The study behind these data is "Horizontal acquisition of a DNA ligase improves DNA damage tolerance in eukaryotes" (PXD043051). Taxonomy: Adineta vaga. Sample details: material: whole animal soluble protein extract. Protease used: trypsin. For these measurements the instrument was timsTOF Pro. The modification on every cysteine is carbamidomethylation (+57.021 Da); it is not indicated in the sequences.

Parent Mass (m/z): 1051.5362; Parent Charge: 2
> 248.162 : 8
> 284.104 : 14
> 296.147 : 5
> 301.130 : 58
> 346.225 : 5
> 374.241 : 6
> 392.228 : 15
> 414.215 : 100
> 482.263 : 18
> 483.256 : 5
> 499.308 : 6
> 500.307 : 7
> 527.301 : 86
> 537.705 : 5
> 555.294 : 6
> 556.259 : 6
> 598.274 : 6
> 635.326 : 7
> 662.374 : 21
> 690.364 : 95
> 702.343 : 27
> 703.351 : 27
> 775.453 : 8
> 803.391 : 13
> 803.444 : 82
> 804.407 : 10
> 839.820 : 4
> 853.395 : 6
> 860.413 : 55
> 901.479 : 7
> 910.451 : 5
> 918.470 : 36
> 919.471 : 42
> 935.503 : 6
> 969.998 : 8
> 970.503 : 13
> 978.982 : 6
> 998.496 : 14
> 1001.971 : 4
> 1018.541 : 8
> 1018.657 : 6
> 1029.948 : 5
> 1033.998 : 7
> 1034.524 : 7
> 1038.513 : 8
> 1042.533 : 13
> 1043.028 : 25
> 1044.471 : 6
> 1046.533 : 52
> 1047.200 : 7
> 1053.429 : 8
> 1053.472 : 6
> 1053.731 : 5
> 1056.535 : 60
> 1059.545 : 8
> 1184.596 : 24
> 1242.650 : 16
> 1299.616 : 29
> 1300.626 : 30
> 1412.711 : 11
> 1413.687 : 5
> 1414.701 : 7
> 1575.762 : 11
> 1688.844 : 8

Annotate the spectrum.
y2 = 248.162 | y4 = 482.263 | y6 = 702.343 | y7 = 803.391 | y8 = 860.413 | y10 = 1056.535 | y11 = 1184.596 | y12 = 1299.616 | y13 = 1412.711 | y14 = 1575.762 | y15 = 1688.844 | y16^2 = 901.479 | y17^2 = 969.998 | b2 = 301.130 | b3 = 414.215 | b4 = 527.301 | b5 = 690.364 | b6 = 803.444 | b7 = 918.470 | b8 = 1046.533 | b10 = 1242.650 | y10-H2O = 1038.513 | a6 = 775.453 | a8 = 1018.541 | p-H2O^2 = 1042.533 | p-NH3^2 = 1043.028 | b7 13C = 919.471 | y17^2 13C = 970.503 | y12 13C = 1300.626

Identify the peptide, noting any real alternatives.
1. YHLLYIDQPVGTGYSFTK 99%

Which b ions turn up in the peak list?
b2, b3, b4, b5, b6, b7, b8 and b10.

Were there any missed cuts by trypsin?
It has none.

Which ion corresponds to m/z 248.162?
The peak at m/z 248.162 belongs to y2, i.e. the last 2 residues (TK), charge 1+.

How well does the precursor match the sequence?
Error +2.8 ppm vs. calculated m/z 1051.5333.